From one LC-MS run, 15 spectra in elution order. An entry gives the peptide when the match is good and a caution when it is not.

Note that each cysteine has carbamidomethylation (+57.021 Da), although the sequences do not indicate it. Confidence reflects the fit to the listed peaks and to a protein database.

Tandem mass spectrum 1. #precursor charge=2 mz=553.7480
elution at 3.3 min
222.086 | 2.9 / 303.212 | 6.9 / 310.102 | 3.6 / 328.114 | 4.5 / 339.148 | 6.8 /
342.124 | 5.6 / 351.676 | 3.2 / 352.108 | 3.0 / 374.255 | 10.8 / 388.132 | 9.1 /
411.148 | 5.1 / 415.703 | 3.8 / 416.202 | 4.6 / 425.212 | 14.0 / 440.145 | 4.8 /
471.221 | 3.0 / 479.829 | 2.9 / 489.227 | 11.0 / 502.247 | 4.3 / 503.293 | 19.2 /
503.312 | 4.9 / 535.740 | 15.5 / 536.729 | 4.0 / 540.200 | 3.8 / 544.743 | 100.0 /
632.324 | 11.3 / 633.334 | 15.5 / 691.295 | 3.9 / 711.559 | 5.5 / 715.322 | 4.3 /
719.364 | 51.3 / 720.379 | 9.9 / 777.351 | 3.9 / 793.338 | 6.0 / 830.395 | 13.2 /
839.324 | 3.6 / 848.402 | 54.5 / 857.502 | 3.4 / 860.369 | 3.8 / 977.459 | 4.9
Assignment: no reliable match

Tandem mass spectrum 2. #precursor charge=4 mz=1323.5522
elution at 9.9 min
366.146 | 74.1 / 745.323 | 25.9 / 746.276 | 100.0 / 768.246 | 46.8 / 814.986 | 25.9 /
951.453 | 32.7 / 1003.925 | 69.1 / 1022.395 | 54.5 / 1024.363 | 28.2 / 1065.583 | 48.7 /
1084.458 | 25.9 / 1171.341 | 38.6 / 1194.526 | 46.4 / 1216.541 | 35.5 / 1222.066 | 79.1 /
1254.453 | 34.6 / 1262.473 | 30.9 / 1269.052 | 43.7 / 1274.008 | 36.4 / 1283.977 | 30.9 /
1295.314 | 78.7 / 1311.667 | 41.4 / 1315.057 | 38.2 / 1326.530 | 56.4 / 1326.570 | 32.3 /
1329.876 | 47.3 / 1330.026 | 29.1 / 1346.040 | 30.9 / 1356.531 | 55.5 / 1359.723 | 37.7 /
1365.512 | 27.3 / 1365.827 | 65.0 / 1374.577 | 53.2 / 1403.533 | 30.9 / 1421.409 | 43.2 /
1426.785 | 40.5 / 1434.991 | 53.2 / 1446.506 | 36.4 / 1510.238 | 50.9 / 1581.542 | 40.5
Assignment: none found

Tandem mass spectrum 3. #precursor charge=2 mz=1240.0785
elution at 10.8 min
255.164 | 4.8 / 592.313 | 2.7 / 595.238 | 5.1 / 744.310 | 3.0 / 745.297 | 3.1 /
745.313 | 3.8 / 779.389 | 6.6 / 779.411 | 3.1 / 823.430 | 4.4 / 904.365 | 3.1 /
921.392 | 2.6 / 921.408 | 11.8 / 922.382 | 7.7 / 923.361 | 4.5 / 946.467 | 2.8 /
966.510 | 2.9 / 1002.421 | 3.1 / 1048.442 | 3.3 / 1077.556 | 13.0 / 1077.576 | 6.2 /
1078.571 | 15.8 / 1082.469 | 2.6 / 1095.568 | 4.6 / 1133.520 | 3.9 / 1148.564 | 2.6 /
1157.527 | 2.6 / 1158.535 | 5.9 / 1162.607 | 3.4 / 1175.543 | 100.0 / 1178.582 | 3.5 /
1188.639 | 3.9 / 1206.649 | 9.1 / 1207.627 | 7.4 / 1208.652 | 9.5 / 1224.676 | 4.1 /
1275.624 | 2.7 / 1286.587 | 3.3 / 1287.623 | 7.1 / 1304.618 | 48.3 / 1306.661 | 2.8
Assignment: unassigned

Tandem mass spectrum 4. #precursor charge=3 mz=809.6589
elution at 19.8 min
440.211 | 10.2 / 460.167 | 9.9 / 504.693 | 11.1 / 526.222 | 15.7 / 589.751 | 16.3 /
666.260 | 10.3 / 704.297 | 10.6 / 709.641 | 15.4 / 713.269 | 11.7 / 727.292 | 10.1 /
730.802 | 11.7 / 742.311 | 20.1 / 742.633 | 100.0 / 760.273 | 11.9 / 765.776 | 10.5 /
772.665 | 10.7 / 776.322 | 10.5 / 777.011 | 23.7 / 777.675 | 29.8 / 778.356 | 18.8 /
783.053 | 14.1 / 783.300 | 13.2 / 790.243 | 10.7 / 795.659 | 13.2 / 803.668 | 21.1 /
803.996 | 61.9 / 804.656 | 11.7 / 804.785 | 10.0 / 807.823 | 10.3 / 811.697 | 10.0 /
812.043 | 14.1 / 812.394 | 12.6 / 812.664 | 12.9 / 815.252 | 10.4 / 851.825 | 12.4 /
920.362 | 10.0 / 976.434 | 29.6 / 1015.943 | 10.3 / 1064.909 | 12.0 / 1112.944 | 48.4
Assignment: no reliable match

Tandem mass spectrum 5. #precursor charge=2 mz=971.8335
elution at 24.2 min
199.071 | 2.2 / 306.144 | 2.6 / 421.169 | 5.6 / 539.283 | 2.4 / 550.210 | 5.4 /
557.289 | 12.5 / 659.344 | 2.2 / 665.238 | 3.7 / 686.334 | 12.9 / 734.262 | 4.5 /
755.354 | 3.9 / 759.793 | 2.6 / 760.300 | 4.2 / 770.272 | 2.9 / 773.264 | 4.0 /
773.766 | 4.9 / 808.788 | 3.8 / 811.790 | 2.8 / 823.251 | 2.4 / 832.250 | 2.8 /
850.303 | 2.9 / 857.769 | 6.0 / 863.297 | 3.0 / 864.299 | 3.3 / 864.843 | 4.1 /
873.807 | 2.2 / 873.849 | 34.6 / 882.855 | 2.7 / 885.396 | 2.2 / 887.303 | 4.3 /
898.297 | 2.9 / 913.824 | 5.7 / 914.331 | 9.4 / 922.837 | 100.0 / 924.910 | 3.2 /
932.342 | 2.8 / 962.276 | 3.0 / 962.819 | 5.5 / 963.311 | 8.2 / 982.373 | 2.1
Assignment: no confident match

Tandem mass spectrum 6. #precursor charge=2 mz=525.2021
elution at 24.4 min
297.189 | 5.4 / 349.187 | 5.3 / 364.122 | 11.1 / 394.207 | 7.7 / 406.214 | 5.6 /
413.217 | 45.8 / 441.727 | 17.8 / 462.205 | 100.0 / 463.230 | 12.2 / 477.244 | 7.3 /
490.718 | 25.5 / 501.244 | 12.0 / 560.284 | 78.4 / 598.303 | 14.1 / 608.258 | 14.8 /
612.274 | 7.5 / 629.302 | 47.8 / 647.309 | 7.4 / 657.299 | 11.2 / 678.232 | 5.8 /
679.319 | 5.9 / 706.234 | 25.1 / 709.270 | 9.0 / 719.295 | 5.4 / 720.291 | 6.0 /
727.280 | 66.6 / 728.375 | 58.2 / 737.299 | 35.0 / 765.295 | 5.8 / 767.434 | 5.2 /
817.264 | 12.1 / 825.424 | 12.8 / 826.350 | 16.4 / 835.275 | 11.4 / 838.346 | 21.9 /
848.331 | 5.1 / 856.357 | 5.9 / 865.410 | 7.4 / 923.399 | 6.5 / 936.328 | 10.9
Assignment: LTEGCS[Phospho]FR, 80% or something else, 20%
Annotated peaks:
608.258 → y5-H3PO4
706.234 → y5
737.299 → y6-H3PO4
817.264 → y6-H2O
835.275 → y6
838.346 → y7-H3PO4
936.328 → y7

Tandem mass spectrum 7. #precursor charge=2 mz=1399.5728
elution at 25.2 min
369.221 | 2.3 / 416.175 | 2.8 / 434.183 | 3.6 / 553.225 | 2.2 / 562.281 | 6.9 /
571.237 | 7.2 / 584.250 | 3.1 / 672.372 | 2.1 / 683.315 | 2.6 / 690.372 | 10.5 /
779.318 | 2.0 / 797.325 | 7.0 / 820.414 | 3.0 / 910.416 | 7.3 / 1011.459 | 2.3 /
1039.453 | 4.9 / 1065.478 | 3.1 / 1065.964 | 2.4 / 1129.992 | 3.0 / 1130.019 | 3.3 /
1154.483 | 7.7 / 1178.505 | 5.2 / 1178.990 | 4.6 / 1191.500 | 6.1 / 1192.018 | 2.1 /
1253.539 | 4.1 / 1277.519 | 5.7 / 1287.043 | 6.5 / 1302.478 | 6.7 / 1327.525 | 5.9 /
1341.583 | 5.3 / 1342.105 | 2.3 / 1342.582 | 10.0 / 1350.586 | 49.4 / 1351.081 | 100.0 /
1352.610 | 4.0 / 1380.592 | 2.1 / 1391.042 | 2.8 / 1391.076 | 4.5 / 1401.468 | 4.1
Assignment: no confident match

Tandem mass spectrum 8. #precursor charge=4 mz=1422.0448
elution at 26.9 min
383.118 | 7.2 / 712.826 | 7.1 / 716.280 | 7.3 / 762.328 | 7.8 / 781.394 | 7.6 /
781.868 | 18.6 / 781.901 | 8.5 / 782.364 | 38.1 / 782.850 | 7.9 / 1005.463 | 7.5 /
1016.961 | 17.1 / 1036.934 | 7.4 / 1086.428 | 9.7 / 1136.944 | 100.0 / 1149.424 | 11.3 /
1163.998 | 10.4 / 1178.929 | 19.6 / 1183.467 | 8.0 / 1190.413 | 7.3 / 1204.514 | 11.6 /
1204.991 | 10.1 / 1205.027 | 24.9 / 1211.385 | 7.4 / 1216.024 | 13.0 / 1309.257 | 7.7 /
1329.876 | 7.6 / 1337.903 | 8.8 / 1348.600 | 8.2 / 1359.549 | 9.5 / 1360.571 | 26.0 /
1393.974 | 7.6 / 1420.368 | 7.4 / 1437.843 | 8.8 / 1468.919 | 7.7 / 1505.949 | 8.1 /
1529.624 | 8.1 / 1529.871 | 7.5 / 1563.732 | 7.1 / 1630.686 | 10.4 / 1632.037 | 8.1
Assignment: unidentified

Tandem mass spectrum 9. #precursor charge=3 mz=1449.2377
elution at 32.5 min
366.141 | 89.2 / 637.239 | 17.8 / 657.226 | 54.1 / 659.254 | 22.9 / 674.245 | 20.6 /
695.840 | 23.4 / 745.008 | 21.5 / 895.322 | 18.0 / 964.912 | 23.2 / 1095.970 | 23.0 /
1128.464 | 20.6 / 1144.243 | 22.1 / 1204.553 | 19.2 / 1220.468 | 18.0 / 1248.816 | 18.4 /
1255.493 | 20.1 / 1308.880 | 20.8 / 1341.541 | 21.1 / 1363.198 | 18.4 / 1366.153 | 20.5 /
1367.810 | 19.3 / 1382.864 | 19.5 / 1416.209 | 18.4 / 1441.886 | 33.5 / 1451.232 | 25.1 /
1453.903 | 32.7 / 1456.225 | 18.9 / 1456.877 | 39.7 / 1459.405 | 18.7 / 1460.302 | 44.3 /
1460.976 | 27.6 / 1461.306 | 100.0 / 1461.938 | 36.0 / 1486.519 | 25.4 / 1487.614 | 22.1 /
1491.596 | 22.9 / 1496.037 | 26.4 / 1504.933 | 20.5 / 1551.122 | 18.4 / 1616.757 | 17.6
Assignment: no peptide assigned

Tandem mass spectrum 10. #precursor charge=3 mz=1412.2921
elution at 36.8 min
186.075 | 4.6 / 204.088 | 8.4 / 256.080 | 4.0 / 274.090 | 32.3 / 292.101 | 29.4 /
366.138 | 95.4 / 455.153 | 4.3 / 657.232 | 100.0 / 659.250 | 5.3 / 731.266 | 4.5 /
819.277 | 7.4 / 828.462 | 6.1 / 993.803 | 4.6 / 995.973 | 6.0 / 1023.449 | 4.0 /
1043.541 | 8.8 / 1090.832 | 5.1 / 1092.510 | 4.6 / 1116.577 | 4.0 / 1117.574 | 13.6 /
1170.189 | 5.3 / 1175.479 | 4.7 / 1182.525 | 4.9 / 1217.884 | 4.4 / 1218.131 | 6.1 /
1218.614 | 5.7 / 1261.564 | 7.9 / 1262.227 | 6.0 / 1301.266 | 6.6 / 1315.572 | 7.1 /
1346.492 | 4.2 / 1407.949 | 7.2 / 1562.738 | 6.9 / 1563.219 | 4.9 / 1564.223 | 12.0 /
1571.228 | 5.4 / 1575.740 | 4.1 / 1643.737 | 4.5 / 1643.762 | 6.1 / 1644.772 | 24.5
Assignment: no reliable match

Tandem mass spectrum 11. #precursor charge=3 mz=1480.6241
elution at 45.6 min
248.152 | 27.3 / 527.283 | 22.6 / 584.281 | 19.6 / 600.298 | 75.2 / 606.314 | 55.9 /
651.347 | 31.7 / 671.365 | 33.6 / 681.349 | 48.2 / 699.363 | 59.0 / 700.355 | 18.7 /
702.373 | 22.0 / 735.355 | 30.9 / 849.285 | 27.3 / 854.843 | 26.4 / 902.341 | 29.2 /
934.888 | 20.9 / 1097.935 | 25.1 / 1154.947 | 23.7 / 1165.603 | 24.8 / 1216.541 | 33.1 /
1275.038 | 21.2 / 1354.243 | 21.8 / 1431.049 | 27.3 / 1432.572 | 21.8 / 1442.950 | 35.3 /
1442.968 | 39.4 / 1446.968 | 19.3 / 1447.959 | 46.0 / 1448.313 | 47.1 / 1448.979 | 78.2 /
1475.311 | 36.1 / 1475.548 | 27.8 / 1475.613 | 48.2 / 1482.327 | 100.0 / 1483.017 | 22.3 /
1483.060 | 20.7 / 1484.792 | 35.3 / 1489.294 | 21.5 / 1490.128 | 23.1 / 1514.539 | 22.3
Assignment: unassigned

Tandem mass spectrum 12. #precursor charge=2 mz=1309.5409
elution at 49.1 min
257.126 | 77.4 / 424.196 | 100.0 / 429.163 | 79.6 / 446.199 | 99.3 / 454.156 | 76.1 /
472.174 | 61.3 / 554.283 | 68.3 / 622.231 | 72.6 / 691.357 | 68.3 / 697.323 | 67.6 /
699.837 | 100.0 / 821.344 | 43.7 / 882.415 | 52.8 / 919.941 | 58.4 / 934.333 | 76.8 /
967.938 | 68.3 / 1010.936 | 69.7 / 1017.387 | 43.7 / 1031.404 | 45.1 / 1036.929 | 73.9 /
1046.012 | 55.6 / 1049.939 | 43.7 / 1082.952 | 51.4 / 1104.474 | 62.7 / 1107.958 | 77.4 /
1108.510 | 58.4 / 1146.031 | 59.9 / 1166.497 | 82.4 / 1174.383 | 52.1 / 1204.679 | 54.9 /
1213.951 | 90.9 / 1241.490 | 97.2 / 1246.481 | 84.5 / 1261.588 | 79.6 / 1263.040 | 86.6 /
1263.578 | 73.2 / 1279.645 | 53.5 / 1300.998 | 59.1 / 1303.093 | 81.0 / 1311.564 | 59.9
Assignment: not identified

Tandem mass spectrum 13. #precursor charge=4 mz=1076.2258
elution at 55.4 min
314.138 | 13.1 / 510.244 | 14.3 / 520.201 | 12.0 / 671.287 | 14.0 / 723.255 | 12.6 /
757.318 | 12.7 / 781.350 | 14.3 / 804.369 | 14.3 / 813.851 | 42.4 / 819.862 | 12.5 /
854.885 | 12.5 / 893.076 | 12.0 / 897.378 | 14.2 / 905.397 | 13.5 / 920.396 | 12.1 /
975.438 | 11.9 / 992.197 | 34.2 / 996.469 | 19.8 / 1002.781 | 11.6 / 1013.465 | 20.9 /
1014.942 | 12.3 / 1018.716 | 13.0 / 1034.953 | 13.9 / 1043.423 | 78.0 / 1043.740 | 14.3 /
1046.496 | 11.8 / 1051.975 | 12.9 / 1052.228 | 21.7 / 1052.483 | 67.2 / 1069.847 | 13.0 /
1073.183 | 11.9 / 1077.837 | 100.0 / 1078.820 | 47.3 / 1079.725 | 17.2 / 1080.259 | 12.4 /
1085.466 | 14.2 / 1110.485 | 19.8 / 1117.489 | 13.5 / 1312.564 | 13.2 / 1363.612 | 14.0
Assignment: unassigned

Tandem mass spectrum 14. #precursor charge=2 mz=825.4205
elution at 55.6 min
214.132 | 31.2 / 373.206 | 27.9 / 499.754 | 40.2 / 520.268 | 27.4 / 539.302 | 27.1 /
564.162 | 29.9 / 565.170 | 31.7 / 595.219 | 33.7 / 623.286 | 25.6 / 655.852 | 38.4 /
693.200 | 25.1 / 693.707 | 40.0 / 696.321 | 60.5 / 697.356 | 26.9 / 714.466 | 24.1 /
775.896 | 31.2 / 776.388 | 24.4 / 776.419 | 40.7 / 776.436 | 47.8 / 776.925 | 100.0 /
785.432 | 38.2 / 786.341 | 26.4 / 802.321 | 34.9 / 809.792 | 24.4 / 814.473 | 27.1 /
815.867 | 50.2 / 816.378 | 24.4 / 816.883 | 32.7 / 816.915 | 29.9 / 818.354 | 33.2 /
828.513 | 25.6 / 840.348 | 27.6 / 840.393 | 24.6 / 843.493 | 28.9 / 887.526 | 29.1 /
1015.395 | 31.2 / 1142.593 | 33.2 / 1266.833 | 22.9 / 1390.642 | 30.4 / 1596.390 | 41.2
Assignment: GRLT[Phospho]PSDMPLLELK, 40% or something else, 60%
Annotated peaks:
214.132 → b2
776.436 → precursor-H3PO4(2+)
816.915 → precursor-NH3(2+)
840.393 → b8-H3PO4
843.493 → y7
1142.593 → y10
1390.642 → b12

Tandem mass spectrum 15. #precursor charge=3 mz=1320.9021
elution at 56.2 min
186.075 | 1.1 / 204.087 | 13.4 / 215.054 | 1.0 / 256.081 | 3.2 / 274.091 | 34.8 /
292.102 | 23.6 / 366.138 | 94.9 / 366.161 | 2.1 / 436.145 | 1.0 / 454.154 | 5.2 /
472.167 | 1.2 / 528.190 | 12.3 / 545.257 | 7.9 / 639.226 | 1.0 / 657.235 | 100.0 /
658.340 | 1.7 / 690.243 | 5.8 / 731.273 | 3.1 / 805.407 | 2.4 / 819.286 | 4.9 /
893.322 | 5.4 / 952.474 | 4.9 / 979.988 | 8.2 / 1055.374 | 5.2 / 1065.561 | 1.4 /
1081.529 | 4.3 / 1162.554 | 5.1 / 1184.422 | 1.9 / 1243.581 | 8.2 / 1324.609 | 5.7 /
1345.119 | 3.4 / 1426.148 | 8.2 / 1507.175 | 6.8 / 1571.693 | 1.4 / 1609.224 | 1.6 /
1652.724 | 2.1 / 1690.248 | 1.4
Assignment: unknown

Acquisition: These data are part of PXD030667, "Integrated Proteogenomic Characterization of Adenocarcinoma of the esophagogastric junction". The material is from Homo sapiens. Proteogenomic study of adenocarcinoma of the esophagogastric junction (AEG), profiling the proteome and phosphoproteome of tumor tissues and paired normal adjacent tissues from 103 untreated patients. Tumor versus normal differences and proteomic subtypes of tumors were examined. Digestion: trypsin. Recorded on autoflex.